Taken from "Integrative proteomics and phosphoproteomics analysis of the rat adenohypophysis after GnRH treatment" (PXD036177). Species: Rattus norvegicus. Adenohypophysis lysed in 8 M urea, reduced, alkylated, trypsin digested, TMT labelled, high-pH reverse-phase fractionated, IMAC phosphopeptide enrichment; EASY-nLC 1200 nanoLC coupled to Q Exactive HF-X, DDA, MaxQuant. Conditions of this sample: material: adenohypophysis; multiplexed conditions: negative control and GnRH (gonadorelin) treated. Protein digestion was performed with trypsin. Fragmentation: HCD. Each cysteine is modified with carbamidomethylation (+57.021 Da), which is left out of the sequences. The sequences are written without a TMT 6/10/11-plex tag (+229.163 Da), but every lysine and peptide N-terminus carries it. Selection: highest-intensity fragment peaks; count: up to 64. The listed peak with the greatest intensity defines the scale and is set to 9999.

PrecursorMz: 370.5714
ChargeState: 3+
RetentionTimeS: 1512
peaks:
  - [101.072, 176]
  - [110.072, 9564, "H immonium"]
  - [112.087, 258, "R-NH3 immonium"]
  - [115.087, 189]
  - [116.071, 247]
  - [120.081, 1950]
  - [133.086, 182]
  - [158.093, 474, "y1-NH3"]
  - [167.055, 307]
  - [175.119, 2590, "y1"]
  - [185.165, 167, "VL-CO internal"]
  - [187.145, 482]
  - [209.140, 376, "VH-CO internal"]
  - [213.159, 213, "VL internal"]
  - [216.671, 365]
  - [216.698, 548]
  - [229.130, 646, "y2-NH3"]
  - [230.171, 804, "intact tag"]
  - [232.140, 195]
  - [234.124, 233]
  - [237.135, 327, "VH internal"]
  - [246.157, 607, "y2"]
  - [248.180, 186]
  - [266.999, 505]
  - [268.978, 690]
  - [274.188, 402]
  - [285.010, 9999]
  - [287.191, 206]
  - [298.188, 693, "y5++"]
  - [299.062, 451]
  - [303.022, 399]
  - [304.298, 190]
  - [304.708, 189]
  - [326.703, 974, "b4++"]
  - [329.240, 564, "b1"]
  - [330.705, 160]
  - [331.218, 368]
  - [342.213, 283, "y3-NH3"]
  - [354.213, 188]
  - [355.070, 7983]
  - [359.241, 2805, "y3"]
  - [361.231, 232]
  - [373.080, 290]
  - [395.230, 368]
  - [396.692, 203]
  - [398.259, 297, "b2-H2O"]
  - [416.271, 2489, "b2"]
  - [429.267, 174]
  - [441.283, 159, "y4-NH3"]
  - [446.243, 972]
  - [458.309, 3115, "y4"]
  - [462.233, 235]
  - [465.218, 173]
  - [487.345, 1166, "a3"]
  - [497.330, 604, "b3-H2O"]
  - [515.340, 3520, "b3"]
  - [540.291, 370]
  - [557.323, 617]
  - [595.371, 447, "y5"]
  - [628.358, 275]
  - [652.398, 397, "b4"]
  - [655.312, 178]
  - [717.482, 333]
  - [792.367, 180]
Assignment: VSVHVLAR
Match probability: 0.99
Alternatives: none close
Monoisotopic mass: 1108.6920 Da
Share of listed intensity explained: 52%
Bonds covered: 7 of 7
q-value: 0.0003
Protein: Insulin-degrading enzyme (Ide, P35559)
Taxon: Rattus norvegicus
Neutral mass: 1108.692 Da